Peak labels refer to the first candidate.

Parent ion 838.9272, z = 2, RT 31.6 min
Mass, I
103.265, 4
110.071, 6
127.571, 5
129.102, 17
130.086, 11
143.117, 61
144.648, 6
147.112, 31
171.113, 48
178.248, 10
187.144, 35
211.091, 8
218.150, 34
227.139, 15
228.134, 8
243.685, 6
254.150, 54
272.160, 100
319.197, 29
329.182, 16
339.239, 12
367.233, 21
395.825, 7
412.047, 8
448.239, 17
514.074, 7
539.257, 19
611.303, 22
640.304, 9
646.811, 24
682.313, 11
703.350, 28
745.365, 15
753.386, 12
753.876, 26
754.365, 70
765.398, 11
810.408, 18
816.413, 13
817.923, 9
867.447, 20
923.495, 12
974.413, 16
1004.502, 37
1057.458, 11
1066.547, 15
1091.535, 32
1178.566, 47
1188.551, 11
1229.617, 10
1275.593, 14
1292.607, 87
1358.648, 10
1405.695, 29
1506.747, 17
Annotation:
| m/z | ion |
|---|---|
| 110.071 | Imm-H |
| 129.102 | y1-H2O |
| 130.086 | y1-NH3 |
| 143.117 | a2 |
| 147.112 | y1 |
| 171.113 | b2 |
| 218.150 | y2 |
| 228.134 | int. IN |
| 254.150 | b3-H2O |
| 272.160 | b3 |
| 319.197 | y3 |
| 329.182 | int. TIN |
| 367.233 | b4-H2O |
| 448.239 | y4 |
| 611.303 | y5 |
| 646.811 | y11++ |
| 703.350 | y12++ |
| 745.365 | y13-NH3++ |
| 753.876 | y13++ |
| 754.365 | y6 |
| 810.408 | b8 |
| 867.447 | y7 |
| 923.495 | b9 |
| 1004.502 | y8 |
| 1066.547 | b10 |
| 1091.535 | y9 |
| 1178.566 | y10 |
| 1229.617 | b11 |
| 1275.593 | y11-NH3 |
| 1292.607 | y11 |
| 1358.648 | b12 |
| 1405.695 | y12 |
| 1506.747 | y13 |
Candidate: GITINSSHIE(me)YETAK
ID confidence: fairly high
Modified residues: methylation on E10 | Calculated mass: 1675.8417 Da | Precursor error: -1.1 ppm | Bonds covered: 13 of 14 | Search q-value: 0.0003 | Source protein: Elongation factor Tu (tuf, A0A2A6EK37) | Protein's organism: Prevotella intermedia | Observed mass: 1675.840 Da

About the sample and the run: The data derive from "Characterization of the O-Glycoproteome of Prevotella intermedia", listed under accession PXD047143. Sample from Prevotella intermedia ATCC 25611 = DSM 20706. For digestion, trypsin was used. MS used: Orbitrap Fusion Lumos.